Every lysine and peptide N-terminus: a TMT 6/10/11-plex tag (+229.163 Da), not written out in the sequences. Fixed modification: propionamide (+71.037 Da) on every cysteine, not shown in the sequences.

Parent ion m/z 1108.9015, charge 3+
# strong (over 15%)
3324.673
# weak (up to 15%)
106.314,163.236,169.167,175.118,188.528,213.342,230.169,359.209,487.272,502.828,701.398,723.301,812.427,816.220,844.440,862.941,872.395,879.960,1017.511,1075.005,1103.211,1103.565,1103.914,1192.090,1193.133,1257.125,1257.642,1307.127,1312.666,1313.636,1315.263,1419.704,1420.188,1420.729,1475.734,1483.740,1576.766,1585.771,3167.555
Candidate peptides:
1. EQPLDEEMKEAFQNAYLELGGLGER 90%
PTMs: only the fixed ones
Formula: C140[13C]8H232N34[15N]2O48S
Precursor error: +2.3 ppm
Bond coverage: 9 of 24
Source protein: Sodium/potassium-transporting ATPase subunit alpha-3 (Atp1a3, Q6PIC6)
Species: Mus musculus
Annotation: 175.12: y1 | 701.40: y7 | 1419.70: y13 | 1257.13: y20^2 | 1483.74: y24^2 | 359.21: b1 | 487.27: b2 | 812.43: b5 | 844.44: b10^2 | 879.96: b11^2 | 1017.51: b13^2 | 1312.67: b18^2 | 1103.21: precursor-NH3^3 | 3324.67: precursor | 230.17: cleaved tag

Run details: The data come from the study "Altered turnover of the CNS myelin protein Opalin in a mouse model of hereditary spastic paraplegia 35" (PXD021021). The sample analysed here came from Mus musculus. Sample details: material: brain myelin; mixed conditions: wild type and FA2H knockout at 6, 13 and 17 months. Protein digestion was performed with trypsin. For these measurements the instrument was LTQ Orbitrap Velos. The peak lists were processed by MaxQuant, which moves fragments of known charge to their 1+ m/z.